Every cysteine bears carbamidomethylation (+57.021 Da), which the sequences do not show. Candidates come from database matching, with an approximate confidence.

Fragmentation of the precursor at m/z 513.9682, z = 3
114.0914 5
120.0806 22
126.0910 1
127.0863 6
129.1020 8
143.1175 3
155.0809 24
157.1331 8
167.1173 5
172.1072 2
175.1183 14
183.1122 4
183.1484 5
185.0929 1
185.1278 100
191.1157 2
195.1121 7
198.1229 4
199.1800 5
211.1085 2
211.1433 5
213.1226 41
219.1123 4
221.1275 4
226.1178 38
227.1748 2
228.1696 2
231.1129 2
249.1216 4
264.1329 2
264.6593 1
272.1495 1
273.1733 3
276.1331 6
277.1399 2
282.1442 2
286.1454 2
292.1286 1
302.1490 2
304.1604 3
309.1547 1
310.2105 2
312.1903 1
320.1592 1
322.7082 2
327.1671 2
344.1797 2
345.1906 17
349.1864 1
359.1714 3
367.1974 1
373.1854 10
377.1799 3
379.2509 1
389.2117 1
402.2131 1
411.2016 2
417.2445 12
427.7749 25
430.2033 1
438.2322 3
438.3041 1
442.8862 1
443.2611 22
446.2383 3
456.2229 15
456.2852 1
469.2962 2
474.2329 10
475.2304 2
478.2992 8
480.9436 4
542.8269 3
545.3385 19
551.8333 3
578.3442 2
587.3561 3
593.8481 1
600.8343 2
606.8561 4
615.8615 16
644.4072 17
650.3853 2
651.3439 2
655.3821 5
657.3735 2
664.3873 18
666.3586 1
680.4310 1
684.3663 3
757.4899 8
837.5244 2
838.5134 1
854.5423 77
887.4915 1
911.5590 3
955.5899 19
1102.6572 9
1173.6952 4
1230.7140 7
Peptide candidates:
- [+26.0157]-VSPGAFTPLVKLER | probable
Precursor mass error: +0.5 ppm
Share of listed intensity explained: 82%
Cleavages seen: 13 of 13
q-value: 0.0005
Organism: Homo sapiens
Observed mass: 1538.883 Da
Fragment assignments: a2 185.13, y7 854.54, b2 213.12, int(PGA) 226.12, y7^2 427.77, int(PG) 155.08, imm. F 120.08, y12^3 443.26, y8 955.59, y4 545.34, y12^2 664.39, y5 644.41, y11^2 615.86, y1 175.12, y3 417.24, int(PGAFT) 474.23, int(PGAF) 373.19, y9 1102.66, y6 757.49, y8^2 478.30, b2-18 195.11, y11 1230.71, int(PG-28) 127.09, int(GAF) 276.13, int(PL-28) 183.15, int(PL) 211.14, y12-18^2 655.38, y11-18^2 606.86, int(FT) 249.12, int(FT-28) 221.13, int(AF) 219.11, y10 1173.70, y9^2 551.83, y10^2 587.36, y2 304.16, b5 438.23, int(GAFT) 377.18, y9-18^2 542.83, y4^2 273.17, y8-18^2 469.30, int(PLV) 310.21, y5^2 322.71, int(FT-18) 231.11, int(AF-28) 191.12, y10-18^2 578.34, int(AFT-18) 302.15, y7-17 837.52, int(VK) 228.17, int(AFT) 320.16, b4 367.20, b1 126.09, y4-17^2 264.66, int(PLVK) 438.30, y6^2 379.25, int(PLVKLE) 680.43, b4-18 349.19, int(SP) 185.09, int(TPL) 312.19

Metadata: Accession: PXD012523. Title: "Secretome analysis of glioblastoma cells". The sample originates from Homo sapiens. The sample: strain: LN308 glioblastoma cell line; material: conditioned medium (secretome); medium: serum-free DMEM; extract: ethanol-precipitated proteins, tryptic digest. The protease here was trypsin. The peptide ions were fragmented by HCD; the mass spectrometer was Q Exactive.